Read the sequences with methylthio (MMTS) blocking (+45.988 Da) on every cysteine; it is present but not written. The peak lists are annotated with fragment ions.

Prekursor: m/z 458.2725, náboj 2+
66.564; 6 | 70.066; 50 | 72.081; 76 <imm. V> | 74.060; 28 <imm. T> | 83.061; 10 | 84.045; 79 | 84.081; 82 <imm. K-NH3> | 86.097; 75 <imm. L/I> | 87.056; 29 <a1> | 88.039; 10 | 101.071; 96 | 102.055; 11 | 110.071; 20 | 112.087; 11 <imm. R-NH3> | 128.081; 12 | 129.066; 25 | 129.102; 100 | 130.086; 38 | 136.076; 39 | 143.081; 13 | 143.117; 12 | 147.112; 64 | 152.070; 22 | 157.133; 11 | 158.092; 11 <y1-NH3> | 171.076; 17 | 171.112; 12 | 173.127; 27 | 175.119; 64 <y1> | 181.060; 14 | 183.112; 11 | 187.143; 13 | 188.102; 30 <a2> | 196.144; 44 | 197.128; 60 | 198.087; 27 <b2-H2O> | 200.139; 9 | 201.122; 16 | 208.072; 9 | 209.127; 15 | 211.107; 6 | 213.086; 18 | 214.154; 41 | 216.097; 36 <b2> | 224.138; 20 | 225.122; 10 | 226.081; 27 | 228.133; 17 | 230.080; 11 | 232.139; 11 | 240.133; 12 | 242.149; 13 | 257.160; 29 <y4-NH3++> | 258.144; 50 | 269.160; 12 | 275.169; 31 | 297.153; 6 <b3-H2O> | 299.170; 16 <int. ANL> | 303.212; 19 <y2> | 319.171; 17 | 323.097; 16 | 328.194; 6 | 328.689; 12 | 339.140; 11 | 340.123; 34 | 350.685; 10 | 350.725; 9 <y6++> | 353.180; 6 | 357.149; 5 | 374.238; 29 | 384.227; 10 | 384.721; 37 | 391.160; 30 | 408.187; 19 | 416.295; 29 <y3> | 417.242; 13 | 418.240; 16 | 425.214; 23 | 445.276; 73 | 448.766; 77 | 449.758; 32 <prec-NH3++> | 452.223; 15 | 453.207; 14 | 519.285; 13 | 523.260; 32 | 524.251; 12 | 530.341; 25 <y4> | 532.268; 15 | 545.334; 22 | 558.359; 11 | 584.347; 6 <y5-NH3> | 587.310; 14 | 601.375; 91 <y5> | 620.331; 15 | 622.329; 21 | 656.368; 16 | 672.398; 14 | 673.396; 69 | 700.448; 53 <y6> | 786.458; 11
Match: NTVANLKR
Confidence in the match: confident, 99%
Lower-ranked matches: n/a
Theoretical neutral mass: 914.5298 Da
Error: +0.7 ppm
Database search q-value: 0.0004
Species: Saccharomyces cerevisiae

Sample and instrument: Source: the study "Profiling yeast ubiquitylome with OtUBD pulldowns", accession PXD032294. In terms of species, the sample is from Saccharomyces cerevisiae. Experimental condition: material: whole cell lysate, affinity pulldown eluate; medium: YPD; time: mid-exponential phase. Protein cleavage by trypsin. Instrument of acquisition: Q Exactive.